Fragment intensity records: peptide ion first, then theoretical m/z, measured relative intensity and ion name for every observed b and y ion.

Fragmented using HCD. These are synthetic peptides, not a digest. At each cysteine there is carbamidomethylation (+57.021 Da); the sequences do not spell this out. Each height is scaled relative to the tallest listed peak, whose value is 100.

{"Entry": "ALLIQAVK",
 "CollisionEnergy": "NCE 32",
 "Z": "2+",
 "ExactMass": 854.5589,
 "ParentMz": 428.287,
 "mz": [671.445,558.361,185.128,445.277,317.218,147.113,246.181,298.213,784.529,336.226,539.355,279.684,411.297,392.768,223.142],
 "RelativeIntensity": [100.0,71.9,65.7,41.2,32.1,16.9,15.7,10.5,4.8,1.6,1.1,0.9,0.7,0.4,0.3],
 "label": ["y6","y5","b2","y4","y3","y1","y2","b3","y7","y6++","b5","y5++","b4","y7++","y4++"]}

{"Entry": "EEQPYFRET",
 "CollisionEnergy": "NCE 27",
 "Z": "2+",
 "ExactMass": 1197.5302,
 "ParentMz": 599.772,
 "mz": [812.394,406.701,552.278,405.209,715.341,940.452,387.151,259.092,120.066,358.174,950.437,1079.479,470.730,249.108,540.243],
 "RelativeIntensity": [100.0,18.8,12.6,10.6,9.6,9.0,6.3,5.2,1.8,1.4,0.7,0.7,0.7,0.7,0.5],
 "label": ["y6","y6++","y4","y3","y5","y7","b3","b2","y1","y5++","b7","b8","y7++","y2","b8++"]}

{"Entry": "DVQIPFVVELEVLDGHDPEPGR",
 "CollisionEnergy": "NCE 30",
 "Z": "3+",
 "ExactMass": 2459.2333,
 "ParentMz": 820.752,
 "mz": [343.161,555.289,1003.005,215.103,329.193,456.245,864.396,979.423,1092.507,1320.618,1191.575,1059.547,670.315,1433.702,1027.546,831.410,175.119,880.944,807.374,954.479,717.355,1562.745],
 "RelativeIntensity": [100.0,47.3,43.7,31.8,15.6,12.8,9.9,8.3,7.2,6.4,6.2,5.4,4.6,4.4,3.3,3.3,3.1,2.9,2.9,2.7,2.5,2.4],
 "label": ["b3","y5","y18++","b2","y3","b4","y8","y9","y10","y12","y11","y19++","y6","y13","b9","y15++","y1","y16++","y7","y17++","y13++","y14"]}

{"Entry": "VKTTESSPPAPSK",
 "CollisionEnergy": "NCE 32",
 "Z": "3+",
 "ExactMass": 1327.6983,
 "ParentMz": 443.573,
 "mz": [499.287,331.198,298.674,596.340,402.235,733.373,147.113,234.145,250.147,450.227,228.171,646.341,683.372,559.309,367.190,770.404,280.158,551.275,464.243,329.218,615.322,899.447,430.266,323.674,342.190,548.288,166.102,1000.495,830.425],
 "RelativeIntensity": [100.0,92.5,89.9,74.9,18.3,13.7,8.8,8.6,8.5,7.9,6.0,5.1,4.9,4.6,4.2,3.7,3.1,3.0,2.4,2.0,1.7,1.4,1.4,1.3,1.3,1.0,0.4,0.4,0.3],
 "label": ["y5","y3","y6++","y6","y4","b7","y1","y2","y5++","y9++","b2","b6","y7","b5","b7++","y8","b5++","y11++","b9++","b3","y12++","y9","b4","b6++","y7++","b11++","y3++","y10","b8"]}

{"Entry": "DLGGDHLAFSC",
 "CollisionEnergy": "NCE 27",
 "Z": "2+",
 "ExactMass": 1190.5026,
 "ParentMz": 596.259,
 "mz": [179.048,266.081,963.399,926.437,779.368,229.118,1013.469,708.331,413.149,595.247,906.377,286.140,507.238,734.329,482.203,849.356,597.270,484.186,463.722,538.745,390.188,343.161,458.188],
 "RelativeIntensity": [100.0,76.7,38.1,36.7,32.7,20.5,19.7,14.4,11.6,7.4,3.3,3.0,2.1,1.6,1.5,1.2,1.1,0.9,0.8,0.8,0.6,0.6,0.6],
 "label": ["y1","y2","y9","b9","b8","b2","b10","b7","y3","b6","y8","b3","b10++","y6","y9++","y7","y5","y4","b9++","y10++","b8++","b4","b5"]}